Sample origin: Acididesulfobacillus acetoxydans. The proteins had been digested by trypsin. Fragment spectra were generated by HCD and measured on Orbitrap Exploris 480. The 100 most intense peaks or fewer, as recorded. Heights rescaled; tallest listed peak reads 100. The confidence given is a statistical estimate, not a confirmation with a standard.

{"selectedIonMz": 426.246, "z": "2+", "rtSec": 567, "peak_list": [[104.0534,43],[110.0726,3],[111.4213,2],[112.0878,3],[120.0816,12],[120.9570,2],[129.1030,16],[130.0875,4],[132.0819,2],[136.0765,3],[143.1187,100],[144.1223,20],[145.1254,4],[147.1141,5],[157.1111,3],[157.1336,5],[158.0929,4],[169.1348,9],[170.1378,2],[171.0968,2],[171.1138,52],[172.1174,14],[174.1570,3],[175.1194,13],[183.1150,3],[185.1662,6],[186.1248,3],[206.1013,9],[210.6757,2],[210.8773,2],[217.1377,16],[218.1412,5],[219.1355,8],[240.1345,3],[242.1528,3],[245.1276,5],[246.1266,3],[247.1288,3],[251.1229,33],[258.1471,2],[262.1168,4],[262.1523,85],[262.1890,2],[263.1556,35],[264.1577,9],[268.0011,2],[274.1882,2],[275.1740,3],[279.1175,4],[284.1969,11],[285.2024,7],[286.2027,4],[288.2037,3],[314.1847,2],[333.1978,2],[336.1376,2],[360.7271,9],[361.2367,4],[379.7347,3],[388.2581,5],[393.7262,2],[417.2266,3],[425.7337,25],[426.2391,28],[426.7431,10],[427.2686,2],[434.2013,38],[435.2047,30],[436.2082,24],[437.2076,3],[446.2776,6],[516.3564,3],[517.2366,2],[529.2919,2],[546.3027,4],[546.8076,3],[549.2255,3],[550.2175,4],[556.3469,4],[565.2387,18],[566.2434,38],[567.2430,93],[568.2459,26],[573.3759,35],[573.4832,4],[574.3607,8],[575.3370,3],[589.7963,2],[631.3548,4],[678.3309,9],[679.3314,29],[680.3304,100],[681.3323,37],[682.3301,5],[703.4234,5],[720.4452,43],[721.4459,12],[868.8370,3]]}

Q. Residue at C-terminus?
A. Lysine, symbol K.

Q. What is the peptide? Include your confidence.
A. MFGKLQK
Assignment confidence: 99%

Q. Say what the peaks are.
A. 104.0534: imm(M), 120.0816: imm(F), 129.1030: y1-H2O, 130.0875: y1-NH3, 147.1141: y1, 251.1229: a2, 258.1471: y2-NH3, 275.1740: y2, 279.1175: b2, 336.1376: b3, 360.7271: y6++, 388.2581: y3, 427.2686: internal-GKLQ, 446.2776: internal-FGKL, 516.3564: y4, 556.3469: y5-NH3, 573.3759: y5, 703.4234: y6-NH3, 720.4452: y6, 721.4459: y6 isotope